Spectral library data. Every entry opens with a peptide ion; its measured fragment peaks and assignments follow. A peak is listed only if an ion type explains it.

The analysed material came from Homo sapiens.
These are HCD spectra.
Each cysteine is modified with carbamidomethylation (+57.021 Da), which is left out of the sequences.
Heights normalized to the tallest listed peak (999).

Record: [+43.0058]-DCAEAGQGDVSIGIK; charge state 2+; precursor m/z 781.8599
129.102	873	y1-H2O
130.086	293	y1-NH3
133.043	441	immonium C(cam)
147.113	626	y1
159.040	183	b1
240.134	121	int(SIG-H2O)
257.123	148	int(AGQ)
258.146	202	int(SIG)
272.123	128	int(AEA)
317.218	623	y3
319.070	999	b2
358.134	64	int(GQGD)
361.117	524	int(CAE)
372.099	62	b3-H2O
390.107	775	b3
430.302	320	y4
517.334	514	y5
519.148	345	b4
616.398	321	y6
788.451	423	y8
899.481	137	y9-NH3
916.509	138	y9
973.527	638	y10
1044.569	517	y11
1173.597	226	y12
Confidence: very strong, 99%

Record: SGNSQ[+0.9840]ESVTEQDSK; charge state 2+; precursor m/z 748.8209
117.066	90	a2
129.102	51	y1-H2O
130.086	47	y1-NH3
145.061	78	b2
147.112	154	y1
202.082	100	int(NS)
217.082	52	int(SQ[+0.9840])
234.144	261	y2
259.103	256	b3
328.125	53	b4-H2O
329.109	66	b4-NH3
346.134	213	b4
349.171	272	y3
457.167	182	b5-H2O
458.149	156	b5-NH3
459.218	69	y4-H2O
460.204	63	y4-NH3
475.177	72	b5
477.230	292	y4
587.191	60	b6-NH3
604.219	53	b6
606.272	284	y5
673.242	60	b7-H2O
707.319	921	y6
806.388	344	y7
893.421	999	y8
1004.453	187	y9-H2O
1022.459	840	y9
1133.495	80	y10-H2O
1151.501	429	y10
1238.537	395	y11
Confidence: very strong, 99%

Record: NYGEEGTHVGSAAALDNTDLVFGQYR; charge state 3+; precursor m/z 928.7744
110.072	73	immonium H
120.081	165	immonium F
136.076	393	immonium Y
175.120	245	y1
216.098	107	int(NT)
250.119	695	a2
278.115	231	b2
313.116	66	int(DNT-H2O)
331.125	95	int(DNT)
335.137	104	b3
338.179	134	y2
466.243	101	y3
523.264	622	y4
628.272	74	b13-H2O^2
637.280	120	b13^2
664.287	45	b14-NH3^2
670.333	999	y5
672.793	44	b14^2
769.402	458	y6
882.491	296	y7
894.401	77	b18^2
997.519	299	y8
1098.552	118	y9
1273.536	72	b13
1327.634	149	y11
1328.635	154	y11+i
1344.589	81	b14
Confidence: very strong, 99%